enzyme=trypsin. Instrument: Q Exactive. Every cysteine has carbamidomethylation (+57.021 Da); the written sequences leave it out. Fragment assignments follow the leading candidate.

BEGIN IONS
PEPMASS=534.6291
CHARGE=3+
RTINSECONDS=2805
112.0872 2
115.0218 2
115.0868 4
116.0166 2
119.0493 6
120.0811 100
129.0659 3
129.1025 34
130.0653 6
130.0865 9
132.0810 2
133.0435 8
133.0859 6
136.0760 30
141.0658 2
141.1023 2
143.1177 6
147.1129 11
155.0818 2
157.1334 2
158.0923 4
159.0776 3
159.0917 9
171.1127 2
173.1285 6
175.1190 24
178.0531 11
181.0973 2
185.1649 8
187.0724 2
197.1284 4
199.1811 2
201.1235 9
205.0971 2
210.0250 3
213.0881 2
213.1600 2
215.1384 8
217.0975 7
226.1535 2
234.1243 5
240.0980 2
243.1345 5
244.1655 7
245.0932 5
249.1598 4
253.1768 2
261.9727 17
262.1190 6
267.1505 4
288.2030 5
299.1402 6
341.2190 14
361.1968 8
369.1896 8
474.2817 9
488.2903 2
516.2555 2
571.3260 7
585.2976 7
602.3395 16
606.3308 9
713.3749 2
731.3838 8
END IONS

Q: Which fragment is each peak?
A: y1 +R at 175.1190, y2 +W at 361.1968, y3 +L at 474.2817, y4 +Q at 602.3395, y5 +E at 731.3838, b2++ +KK at 129.1025, y1-NH3 at 158.0923, y5-H2O at 713.3749, imm(R-NH3) at 112.0872, imm(W) at 159.0917

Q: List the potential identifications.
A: KKDAISDLEQLWR
Assignment confidence: 0.99
Runners-up: none found

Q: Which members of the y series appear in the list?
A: y1, y2, y3, y4 and y5.

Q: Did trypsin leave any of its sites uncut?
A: 2, on the C-terminal side of K1 and K2.

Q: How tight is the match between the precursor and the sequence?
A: The error is +5.1 ppm, given a calculated m/z of 534.6264.